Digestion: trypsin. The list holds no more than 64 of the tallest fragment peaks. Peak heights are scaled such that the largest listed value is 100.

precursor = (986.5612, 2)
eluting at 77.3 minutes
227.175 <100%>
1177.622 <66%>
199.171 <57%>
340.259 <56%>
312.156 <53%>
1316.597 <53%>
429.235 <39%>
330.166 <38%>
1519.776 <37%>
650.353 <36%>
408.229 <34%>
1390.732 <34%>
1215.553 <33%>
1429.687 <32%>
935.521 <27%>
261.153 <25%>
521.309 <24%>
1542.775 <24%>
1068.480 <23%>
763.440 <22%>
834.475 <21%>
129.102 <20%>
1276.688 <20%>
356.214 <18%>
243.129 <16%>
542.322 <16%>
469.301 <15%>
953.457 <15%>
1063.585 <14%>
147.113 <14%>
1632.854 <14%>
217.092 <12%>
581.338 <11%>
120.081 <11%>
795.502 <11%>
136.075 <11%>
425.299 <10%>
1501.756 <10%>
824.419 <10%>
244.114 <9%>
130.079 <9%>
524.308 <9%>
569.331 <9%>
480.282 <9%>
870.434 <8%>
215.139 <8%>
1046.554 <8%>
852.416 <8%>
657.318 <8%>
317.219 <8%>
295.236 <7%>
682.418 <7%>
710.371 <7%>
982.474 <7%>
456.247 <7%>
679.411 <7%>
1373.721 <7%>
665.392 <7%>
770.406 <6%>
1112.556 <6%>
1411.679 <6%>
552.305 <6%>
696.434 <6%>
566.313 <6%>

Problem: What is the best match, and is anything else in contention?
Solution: ILLLENVNQTAIEIFNK
Certainty: 0.99

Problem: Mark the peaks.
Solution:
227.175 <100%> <b2>
1177.622 <66%> <y10>
199.171 <57%> <?>
340.259 <56%> <b3>
312.156 <53%> <?>
1316.597 <53%> <?>
429.235 <39%> <?>
330.166 <38%> <?>
1519.776 <37%> <y13>
650.353 <36%> <y5>
408.229 <34%> <y3>
1390.732 <34%> <y12>
1215.553 <33%> <?>
1429.687 <32%> <?>
935.521 <27%> <y8>
261.153 <25%> <y2>
521.309 <24%> <y4>
1542.775 <24%> <?>
1068.480 <23%> <?>
763.440 <22%> <y6>
834.475 <21%> <y7>
129.102 <20%> <y1-H2O>
1276.688 <20%> <y11>
356.214 <18%> <?>
243.129 <16%> <?>
542.322 <16%> <?>
469.301 <15%> <internal LLLE>
953.457 <15%> <?>
1063.585 <14%> <y9>
147.113 <14%> <y1>
1632.854 <14%> <y14>
217.092 <12%> <?>
581.338 <11%> <?>
120.081 <11%> <F immonium>
795.502 <11%> <b7>
136.075 <11%> <?>
425.299 <10%> <?>
1501.756 <10%> <y13-H2O>
824.419 <10%> <?>
244.114 <9%> <?>
130.079 <9%> <?>
524.308 <9%> <?>
569.331 <9%> <?>
480.282 <9%> <?>
870.434 <8%> <?>
215.139 <8%> <?>
1046.554 <8%> <y9-NH3>
852.416 <8%> <?>
657.318 <8%> <?>
317.219 <8%> <?>
295.236 <7%> <?>
682.418 <7%> <?>
710.371 <7%> <?>
982.474 <7%> <?>
456.247 <7%> <internal LENV>
679.411 <7%> <b6-NH3>
1373.721 <7%> <y12-NH3>
665.392 <7%> <?>
770.406 <6%> <?>
1112.556 <6%> <?>
1411.679 <6%> <?>
552.305 <6%> <?>
696.434 <6%> <b6>
566.313 <6%> <?>
Another precursor seems to contribute: DTLVLLTFDENETYGIK, 2+, precursor 986.00. Ions: 317.219 -> y3 | 330.166 -> b3 | 429.235 -> b4 | 480.282 -> y4 | 542.322 -> b5 | 710.371 -> y6 | 824.419 -> y7 | 953.457 -> y8 | 1068.480 -> y9 | 1215.553 -> y10 | 1316.597 -> y11 | 1429.687 -> y12 | 1542.775 -> y13